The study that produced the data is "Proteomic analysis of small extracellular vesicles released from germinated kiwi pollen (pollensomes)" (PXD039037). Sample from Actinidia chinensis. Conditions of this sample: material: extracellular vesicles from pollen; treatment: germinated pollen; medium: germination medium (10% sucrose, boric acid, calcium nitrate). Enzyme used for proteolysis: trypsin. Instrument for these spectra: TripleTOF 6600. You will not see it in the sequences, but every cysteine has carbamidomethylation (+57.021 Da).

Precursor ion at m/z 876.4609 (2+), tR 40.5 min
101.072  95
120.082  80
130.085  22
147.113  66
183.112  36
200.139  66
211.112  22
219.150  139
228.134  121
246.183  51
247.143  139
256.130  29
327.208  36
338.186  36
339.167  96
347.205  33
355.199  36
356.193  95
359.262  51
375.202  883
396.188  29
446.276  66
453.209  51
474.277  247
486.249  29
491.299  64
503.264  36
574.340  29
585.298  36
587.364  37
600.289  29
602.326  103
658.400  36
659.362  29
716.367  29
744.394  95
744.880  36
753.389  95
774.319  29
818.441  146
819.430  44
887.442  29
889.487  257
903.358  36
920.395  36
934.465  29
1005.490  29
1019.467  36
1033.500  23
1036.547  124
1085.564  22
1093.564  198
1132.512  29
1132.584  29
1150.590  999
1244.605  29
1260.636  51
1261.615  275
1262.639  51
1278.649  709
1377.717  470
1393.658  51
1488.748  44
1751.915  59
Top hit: FVQVQGGFACALDLVK
P(correct): 99%
Modifications: only the fixed ones
Molecular formula: C80H126N20O22S
Calculated monoisotopic mass: 1750.9076 Da
Mass error: -0.2 ppm
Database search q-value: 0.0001
Taxon: Actinidia chinensis
Precursor neutral mass: 1750.907 Da
Order not fixed by the main ion series: F1-V2, A11-L12
Peak annotations: {"Q immonium": 101.072, "F immonium": 120.082, "y1-NH3": 130.085, "y1": 147.113, "int(VQ-CO)": 200.139, "a2": 219.150, "int(VQ)": 228.134, "y2": 246.183, "b2": 247.143, "a3": 347.205, "int(QVQ)": 356.193, "y3": 359.262, "b3": 375.202, "a4": 446.276, "b4": 474.277, "b5-NH3": 585.298, "b5": 602.326, "y6": 658.400, "b6": 659.362, "b7": 716.367, "y14-H2O²⁺": 744.394, "y14-NH3²⁺": 744.880, "y14²⁺": 753.389, "y7": 818.441, "y8": 889.487, "b9": 934.465, "y9": 1036.547, "y10": 1093.564, "y11-H2O": 1132.584, "y11": 1150.590, "b12-H2O": 1260.636, "b12-NH3": 1261.615, "b12": 1278.649, "y13": 1377.717, "b13": 1393.658, "b14-H2O": 1488.748, "p": 1751.915}